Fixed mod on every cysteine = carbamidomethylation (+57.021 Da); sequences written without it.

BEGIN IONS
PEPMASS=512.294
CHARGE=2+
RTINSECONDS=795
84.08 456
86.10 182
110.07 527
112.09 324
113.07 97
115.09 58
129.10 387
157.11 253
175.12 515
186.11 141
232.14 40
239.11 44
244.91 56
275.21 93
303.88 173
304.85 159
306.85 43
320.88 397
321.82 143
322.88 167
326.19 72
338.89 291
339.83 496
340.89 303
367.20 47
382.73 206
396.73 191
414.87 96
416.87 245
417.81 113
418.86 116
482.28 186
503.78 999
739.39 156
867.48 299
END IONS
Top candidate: RKEQHLGR 99%
Theoretical neutral mass: 1022.5734 Da
Intensity explained: 51%
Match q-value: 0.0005
Observed mass: 1022.573 Da
Residues whose order the peaks leave open: E3-Q4, H5-L6
Annotation: y1 = 175.12, y2 = 232.14, y4 = 482.28, y6 = 739.39, y7 = 867.48, b6(2+) = 396.73, y1-18 = 157.11, parent-17(2+) = 503.78, K-17 immonium = 84.08, L/I immonium = 86.10, H immonium = 110.07, R-17 immonium = 112.09

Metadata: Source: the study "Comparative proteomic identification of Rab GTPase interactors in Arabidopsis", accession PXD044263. The sample is from Arabidopsis thaliana. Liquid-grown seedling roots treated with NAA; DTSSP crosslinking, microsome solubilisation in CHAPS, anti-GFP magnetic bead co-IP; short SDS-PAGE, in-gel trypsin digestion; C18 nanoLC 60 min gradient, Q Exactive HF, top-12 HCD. Sample conditions: strain: Col-0; material: roots; treatment: naphthyl acetic acid; dose: 5 µM; time: 3 days after treatment (17 days growth); medium: 0.3x Murashige and Skoog, 1% sucrose, liquid; extract: anti-GFP co-immunoprecipitation of crosslinked microsomes. Proteolysis: trypsin.